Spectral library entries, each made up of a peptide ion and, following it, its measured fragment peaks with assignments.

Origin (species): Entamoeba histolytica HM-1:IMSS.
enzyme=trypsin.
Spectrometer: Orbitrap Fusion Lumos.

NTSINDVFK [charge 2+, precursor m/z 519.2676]
{"mz": 120.081, "int": 17} imm. F, {"mz": 126.055, "int": 5}, {"mz": 129.066, "int": 13}, {"mz": 129.102, "int": 75} y1-H2O, {"mz": 130.086, "int": 15} y1-NH3, {"mz": 133.061, "int": 5}
{"mz": 136.076, "int": 8}, {"mz": 143.082, "int": 37}, {"mz": 147.113, "int": 30} y1, {"mz": 149.045, "int": 34}, {"mz": 161.092, "int": 6}, {"mz": 167.055, "int": 24}
{"mz": 170.092, "int": 6}, {"mz": 171.076, "int": 41}, {"mz": 173.128, "int": 10}, {"mz": 174.160, "int": 23}, {"mz": 181.061, "int": 6}, {"mz": 188.103, "int": 53} a2
{"mz": 190.053, "int": 11}, {"mz": 198.088, "int": 6} b2-H2O, {"mz": 199.071, "int": 10} b2-NH3, {"mz": 201.124, "int": 12}, {"mz": 216.098, "int": 38} b2, {"mz": 221.084, "int": 6}
{"mz": 223.064, "int": 6}, {"mz": 225.052, "int": 6}, {"mz": 230.077, "int": 10}, {"mz": 239.095, "int": 7}, {"mz": 244.213, "int": 10}, {"mz": 258.109, "int": 4}
{"mz": 267.110, "int": 5}, {"mz": 276.171, "int": 4} y2-H2O, {"mz": 281.051, "int": 32}, {"mz": 285.120, "int": 9} b3-H2O, {"mz": 294.181, "int": 43} y2, {"mz": 299.062, "int": 100}
{"mz": 300.203, "int": 4}, {"mz": 329.145, "int": 14} internal NDV, {"mz": 343.161, "int": 8} internal IND, {"mz": 344.976, "int": 27}, {"mz": 354.192, "int": 11}, {"mz": 355.194, "int": 20}
{"mz": 359.028, "int": 16}, {"mz": 393.250, "int": 16} y3, {"mz": 403.215, "int": 7}, {"mz": 415.036, "int": 26}, {"mz": 430.194, "int": 18} internal SIND, {"mz": 430.264, "int": 4}
{"mz": 442.231, "int": 4} internal INDV, {"mz": 447.270, "int": 20}, {"mz": 448.274, "int": 85}, {"mz": 487.751, "int": 11}, {"mz": 501.269, "int": 8}, {"mz": 508.276, "int": 10} y4
{"mz": 511.250, "int": 7}, {"mz": 582.251, "int": 5}, {"mz": 605.293, "int": 5} y5-NH3, {"mz": 622.320, "int": 50} y5, {"mz": 633.291, "int": 4}, {"mz": 735.403, "int": 33} y6
{"mz": 822.434, "int": 70} y7, {"mz": 847.491, "int": 5}, {"mz": 923.485, "int": 4} y8, {"mz": 933.467, "int": 12}
Estimated probability: 0.99

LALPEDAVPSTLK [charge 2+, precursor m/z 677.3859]
{"mz": 143.118, "int": 3} internal AV-CO, {"mz": 147.113, "int": 16} y1, {"mz": 157.097, "int": 4} internal PS-CO, {"mz": 157.134, "int": 25} a2, {"mz": 159.077, "int": 3} internal DA-CO, {"mz": 159.092, "int": 5}
{"mz": 167.082, "int": 4} internal PS-H2O, {"mz": 171.113, "int": 3} internal AV, {"mz": 173.129, "int": 8}, {"mz": 175.108, "int": 3}, {"mz": 175.119, "int": 10}, {"mz": 183.113, "int": 4}
{"mz": 183.149, "int": 5} internal LP-CO, {"mz": 185.093, "int": 5} internal PS, {"mz": 185.128, "int": 77} b2, {"mz": 185.164, "int": 7}, {"mz": 187.072, "int": 3} internal DA, {"mz": 197.128, "int": 5} internal VP
{"mz": 199.108, "int": 23} internal PE-CO, {"mz": 199.181, "int": 4}, {"mz": 201.087, "int": 3}, {"mz": 201.123, "int": 6}, {"mz": 211.145, "int": 3} internal LP, {"mz": 213.160, "int": 7}
{"mz": 215.139, "int": 6} internal TL, {"mz": 227.103, "int": 24} internal PE, {"mz": 228.134, "int": 3}, {"mz": 230.078, "int": 3}, {"mz": 244.166, "int": 6}, {"mz": 244.213, "int": 35}
{"mz": 245.077, "int": 3} internal ED, {"mz": 253.191, "int": 6}, {"mz": 258.145, "int": 3}, {"mz": 260.197, "int": 6} y2, {"mz": 268.130, "int": 3}, {"mz": 283.144, "int": 3}
{"mz": 286.140, "int": 5} internal DAV, {"mz": 293.114, "int": 4}, {"mz": 298.213, "int": 6} b3, {"mz": 300.203, "int": 20}, {"mz": 342.130, "int": 17} internal PED, {"mz": 361.245, "int": 4} y3
{"mz": 399.222, "int": 5} internal PSTL, {"mz": 413.167, "int": 17} internal PEDA, {"mz": 484.241, "int": 10}, {"mz": 512.235, "int": 18} internal PEDAV, {"mz": 519.777, "int": 7} y10-H2O++, {"mz": 527.321, "int": 4} y5-H2O
{"mz": 528.783, "int": 88} y10++, {"mz": 545.329, "int": 100} y5, {"mz": 585.325, "int": 11} y11++, {"mz": 644.399, "int": 12} y6, {"mz": 715.435, "int": 17} y7, {"mz": 768.355, "int": 5}
{"mz": 830.462, "int": 45} y8, {"mz": 839.387, "int": 7}, {"mz": 910.452, "int": 4}, {"mz": 938.462, "int": 5}, {"mz": 941.500, "int": 4} y9-H2O, {"mz": 959.503, "int": 32} y9
{"mz": 1028.524, "int": 6}, {"mz": 1056.557, "int": 85} y10, {"mz": 1141.608, "int": 4}, {"mz": 1169.644, "int": 6} y11
Estimated probability: 0.99

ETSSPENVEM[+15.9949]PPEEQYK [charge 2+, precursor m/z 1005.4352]
{"mz": 185.092, "int": 6} internal SP, {"mz": 199.108, "int": 7} internal PE-CO, {"mz": 203.103, "int": 5} a2, {"mz": 213.087, "int": 7} b2-H2O, {"mz": 227.103, "int": 11} internal PE, {"mz": 231.098, "int": 5} b2
{"mz": 264.099, "int": 4}, {"mz": 282.111, "int": 3}, {"mz": 300.119, "int": 7} b3-H2O, {"mz": 310.176, "int": 8} y2, {"mz": 341.146, "int": 21} internal PEN, {"mz": 351.130, "int": 6}
{"mz": 359.158, "int": 4}, {"mz": 369.141, "int": 8}, {"mz": 387.151, "int": 7} b4-H2O, {"mz": 438.235, "int": 4} y3, {"mz": 440.214, "int": 9} internal PENV, {"mz": 453.198, "int": 7} internal PPEE
{"mz": 527.244, "int": 3}, {"mz": 567.277, "int": 7} y4, {"mz": 569.257, "int": 6} internal PENVE, {"mz": 581.257, "int": 10} internal PPEEQ, {"mz": 682.271, "int": 4}, {"mz": 716.292, "int": 7} internal PENVEM[+15.9949]
{"mz": 744.318, "int": 4} internal PPEEQY, {"mz": 762.334, "int": 4}, {"mz": 763.335, "int": 4}, {"mz": 771.858, "int": 6}, {"mz": 793.375, "int": 11} y6, {"mz": 794.847, "int": 5} y13-NH3++
{"mz": 795.347, "int": 5} y13-NH3++ isotope, {"mz": 803.352, "int": 4} y13++, {"mz": 803.860, "int": 20}, {"mz": 810.333, "int": 3}, {"mz": 826.356, "int": 6} b8-H2O, {"mz": 845.364, "int": 4}
{"mz": 847.378, "int": 3}, {"mz": 872.414, "int": 4} y7-H2O, {"mz": 873.414, "int": 9}, {"mz": 890.425, "int": 100} y7, {"mz": 956.401, "int": 5}, {"mz": 966.469, "int": 5}
{"mz": 973.454, "int": 5}, {"mz": 973.935, "int": 5}, {"mz": 974.466, "int": 10}, {"mz": 1037.465, "int": 10} y8, {"mz": 1038.459, "int": 14}, {"mz": 1085.503, "int": 3}
{"mz": 1102.502, "int": 6} y9-CH4SO, {"mz": 1103.514, "int": 12}, {"mz": 1148.489, "int": 5} y9-H2O, {"mz": 1149.494, "int": 6} y9-NH3, {"mz": 1166.502, "int": 9} y9, {"mz": 1167.504, "int": 21}
{"mz": 1202.587, "int": 3}, {"mz": 1265.559, "int": 4} y10, {"mz": 1266.574, "int": 9}, {"mz": 1316.622, "int": 5}, {"mz": 1379.620, "int": 4} y11, {"mz": 1380.627, "int": 12}
{"mz": 1509.674, "int": 5}, {"mz": 1542.722, "int": 10}, {"mz": 1543.697, "int": 4}, {"mz": 1606.712, "int": 16}
Estimated probability: 0.99

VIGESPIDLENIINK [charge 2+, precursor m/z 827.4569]
{"mz": 165.928, "int": 5}, {"mz": 183.149, "int": 7}, {"mz": 185.165, "int": 100} a2, {"mz": 187.071, "int": 13} internal GE, {"mz": 213.160, "int": 36} b2, {"mz": 226.119, "int": 5}
{"mz": 227.103, "int": 5}, {"mz": 242.150, "int": 14}, {"mz": 244.214, "int": 41}, {"mz": 246.182, "int": 5}, {"mz": 261.156, "int": 21} y2, {"mz": 270.182, "int": 16} b3
{"mz": 274.104, "int": 16} internal GES, {"mz": 298.139, "int": 5}, {"mz": 300.155, "int": 7} internal IGE, {"mz": 326.172, "int": 12} internal PID, {"mz": 341.219, "int": 6} internal NII, {"mz": 357.178, "int": 6} internal LEN
{"mz": 374.240, "int": 15} y3, {"mz": 387.189, "int": 6} internal IGES, {"mz": 399.224, "int": 7} b4, {"mz": 413.156, "int": 5}, {"mz": 417.722, "int": 5}, {"mz": 439.255, "int": 6} internal PIDL
{"mz": 458.261, "int": 6}, {"mz": 468.155, "int": 4}, {"mz": 487.325, "int": 7} y4, {"mz": 584.833, "int": 17} y10++, {"mz": 592.303, "int": 5}, {"mz": 601.367, "int": 12} y5
{"mz": 628.348, "int": 6} y11++, {"mz": 659.414, "int": 5}, {"mz": 682.338, "int": 12} internal PIDLEN, {"mz": 684.917, "int": 5}, {"mz": 730.409, "int": 13} y6, {"mz": 766.385, "int": 8}
{"mz": 795.424, "int": 13}, {"mz": 843.488, "int": 12} y7, {"mz": 882.457, "int": 8}, {"mz": 958.511, "int": 25} y8, {"mz": 993.513, "int": 5}, {"mz": 1071.600, "int": 6} y9
{"mz": 1151.635, "int": 7} y10-NH3, {"mz": 1168.654, "int": 51} y10, {"mz": 1208.607, "int": 5}, {"mz": 1243.719, "int": 12}, {"mz": 1255.690, "int": 25} y11, {"mz": 1314.753, "int": 7}
{"mz": 1441.751, "int": 36} y13
Estimated probability: 0.99

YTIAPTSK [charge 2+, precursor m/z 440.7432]
{"mz": 102.055, "int": 6}, {"mz": 110.071, "int": 7}, {"mz": 120.081, "int": 11}, {"mz": 124.039, "int": 10}, {"mz": 129.102, "int": 21} y1-H2O, {"mz": 130.086, "int": 8} y1-NH3
{"mz": 133.043, "int": 5}, {"mz": 136.076, "int": 100} imm. Y, {"mz": 141.102, "int": 4}, {"mz": 147.113, "int": 16} y1, {"mz": 157.134, "int": 80}, {"mz": 169.097, "int": 4}
{"mz": 175.072, "int": 5}, {"mz": 175.119, "int": 24}, {"mz": 181.061, "int": 12}, {"mz": 185.129, "int": 24}, {"mz": 187.144, "int": 9}, {"mz": 192.102, "int": 33}
{"mz": 197.128, "int": 4}, {"mz": 199.108, "int": 5}, {"mz": 200.140, "int": 4}, {"mz": 202.086, "int": 4}, {"mz": 203.103, "int": 7}, {"mz": 215.139, "int": 5}
{"mz": 216.134, "int": 5} y2-H2O, {"mz": 231.098, "int": 6}, {"mz": 234.145, "int": 18} y2, {"mz": 237.123, "int": 38} a2, {"mz": 244.213, "int": 21}, {"mz": 245.059, "int": 4}
{"mz": 247.108, "int": 9} b2-H2O, {"mz": 265.118, "int": 15} b2, {"mz": 267.116, "int": 6}, {"mz": 287.135, "int": 4}, {"mz": 291.166, "int": 4}, {"mz": 300.203, "int": 12}
{"mz": 304.163, "int": 8}, {"mz": 335.192, "int": 4} y3, {"mz": 345.177, "int": 4}, {"mz": 389.673, "int": 4}, {"mz": 396.699, "int": 8}, {"mz": 403.230, "int": 6}
{"mz": 409.711, "int": 4}, {"mz": 414.235, "int": 10} y4-H2O, {"mz": 432.246, "int": 56} y4, {"mz": 450.198, "int": 4}, {"mz": 467.225, "int": 31}, {"mz": 485.271, "int": 6} y5-H2O
{"mz": 503.283, "int": 34} y5, {"mz": 517.316, "int": 6}, {"mz": 578.254, "int": 4}, {"mz": 578.314, "int": 5}, {"mz": 588.310, "int": 9}, {"mz": 596.267, "int": 25}
{"mz": 616.366, "int": 31} y6, {"mz": 635.336, "int": 8}, {"mz": 653.287, "int": 6}, {"mz": 677.346, "int": 5}, {"mz": 697.314, "int": 98}, {"mz": 707.299, "int": 14}
{"mz": 717.414, "int": 22} y7, {"mz": 735.382, "int": 5}, {"mz": 745.361, "int": 7}, {"mz": 810.400, "int": 4}
Estimated probability: 0.99

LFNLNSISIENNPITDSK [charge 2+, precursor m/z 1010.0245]
{"mz": 175.119, "int": 8}, {"mz": 183.113, "int": 8} internal SI-H2O, {"mz": 183.149, "int": 8}, {"mz": 200.140, "int": 25} internal NL-CO, {"mz": 201.124, "int": 8} internal SI, {"mz": 202.082, "int": 6} internal NS
{"mz": 215.139, "int": 6} internal IT, {"mz": 228.134, "int": 27} internal NL, {"mz": 233.165, "int": 34} a2, {"mz": 234.145, "int": 24} y2, {"mz": 244.213, "int": 61}, {"mz": 258.108, "int": 8}
{"mz": 261.160, "int": 38} b2, {"mz": 262.118, "int": 19} internal FN, {"mz": 296.196, "int": 7}, {"mz": 297.156, "int": 7} internal LNS-H2O, {"mz": 300.203, "int": 27}, {"mz": 313.155, "int": 8}
{"mz": 315.167, "int": 7} internal LNS, {"mz": 342.177, "int": 8} internal NLN, {"mz": 349.173, "int": 17} y3, {"mz": 375.203, "int": 74} b3, {"mz": 383.229, "int": 5}, {"mz": 411.198, "int": 6}
{"mz": 427.224, "int": 9}, {"mz": 443.266, "int": 8}, {"mz": 450.220, "int": 33} y4, {"mz": 460.292, "int": 9} a4, {"mz": 488.287, "int": 13} b4, {"mz": 489.246, "int": 6} internal FNLN
{"mz": 540.285, "int": 8}, {"mz": 557.309, "int": 11}, {"mz": 558.254, "int": 6}, {"mz": 585.302, "int": 8} b5-NH3, {"mz": 626.326, "int": 5}, {"mz": 627.315, "int": 6}
{"mz": 642.347, "int": 9} y6-H2O, {"mz": 644.339, "int": 6}, {"mz": 654.324, "int": 11}, {"mz": 655.313, "int": 7}, {"mz": 660.288, "int": 8}, {"mz": 660.355, "int": 76} y6
{"mz": 671.348, "int": 7} b6-H2O, {"mz": 672.336, "int": 10} b6-NH3, {"mz": 689.362, "int": 8} b6, {"mz": 767.412, "int": 7}, {"mz": 768.398, "int": 6}, {"mz": 774.399, "int": 15} y7
{"mz": 872.424, "int": 5}, {"mz": 888.441, "int": 23} y8, {"mz": 999.475, "int": 8} y9-H2O, {"mz": 1017.484, "int": 38} y9, {"mz": 1130.565, "int": 25} y10, {"mz": 1193.566, "int": 5}
{"mz": 1199.597, "int": 7} y11-H2O, {"mz": 1200.574, "int": 8} y11-NH3, {"mz": 1217.600, "int": 100} y11, {"mz": 1330.687, "int": 25} y12, {"mz": 1400.692, "int": 5} y13-NH3, {"mz": 1417.718, "int": 29} y13
{"mz": 1514.735, "int": 11} y14-NH3, {"mz": 1515.736, "int": 12} y14-NH3 isotope, {"mz": 1531.761, "int": 30} y14, {"mz": 1644.846, "int": 8} y15
Estimated probability: 0.99